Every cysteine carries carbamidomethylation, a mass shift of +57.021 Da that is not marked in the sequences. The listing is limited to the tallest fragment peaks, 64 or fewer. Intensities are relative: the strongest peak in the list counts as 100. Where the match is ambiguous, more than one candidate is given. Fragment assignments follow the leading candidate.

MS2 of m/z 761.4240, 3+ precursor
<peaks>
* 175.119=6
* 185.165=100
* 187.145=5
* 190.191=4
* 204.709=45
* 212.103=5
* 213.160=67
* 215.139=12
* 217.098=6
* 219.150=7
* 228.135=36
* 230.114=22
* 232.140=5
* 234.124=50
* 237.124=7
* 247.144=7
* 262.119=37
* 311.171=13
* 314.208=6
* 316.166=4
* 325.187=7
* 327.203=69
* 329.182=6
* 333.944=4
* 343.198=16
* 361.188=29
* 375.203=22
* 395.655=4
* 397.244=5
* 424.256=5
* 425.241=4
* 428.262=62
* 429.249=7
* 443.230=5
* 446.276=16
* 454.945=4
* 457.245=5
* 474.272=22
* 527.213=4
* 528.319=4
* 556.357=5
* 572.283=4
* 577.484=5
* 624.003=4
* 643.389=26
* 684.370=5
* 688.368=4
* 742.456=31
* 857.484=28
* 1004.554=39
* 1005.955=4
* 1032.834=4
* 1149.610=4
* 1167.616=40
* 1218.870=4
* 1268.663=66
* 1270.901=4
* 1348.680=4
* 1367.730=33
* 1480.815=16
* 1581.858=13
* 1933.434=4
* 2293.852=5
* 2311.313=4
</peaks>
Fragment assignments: 175.119 is y1, 185.165 is a2, 187.145 is int TL-CO, 212.103 is int QT-H2O, 213.160 is b2, 215.139 is int TL, 219.150 is int FV-CO, 228.135 is int LN, 230.114 is int QT, 232.140 is y2, 234.124 is int NF-CO, 247.144 is int FV, 262.119 is int NF, 311.171 is int VQT-H2O, 314.208 is int TLV, 325.187 is int QTL-H2O, 327.203 is b3, 329.182 is int VQT, 343.198 is int QTL, 361.188 is int NFV, 375.203 is int LNF, 428.262 is y4, 429.249 is y8++, 446.276 is a4, 457.245 is b4-NH3, 474.272 is b4, 527.213 is int TYFD, 556.357 is y5, 643.389 is y6, 684.370 is y12++, 742.456 is y7, 857.484 is y8, 1004.554 is y9, 1149.610 is y10-H2O, 1167.616 is y10, 1268.663 is y11, 1367.730 is y12, 1480.815 is y13, 1581.858 is y14
Top candidate: VLNFVQTLVTYFDVSKPVGR
Certainty: near certain, 99%
Mods: none; Share of listed intensity explained: 87%; Backbone bonds with an ion: 16 of 19; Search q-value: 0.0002; Precursor neutral mass: 2281.250 Da

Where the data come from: enzyme=trypsin. Instrument for these spectra: Q Exactive.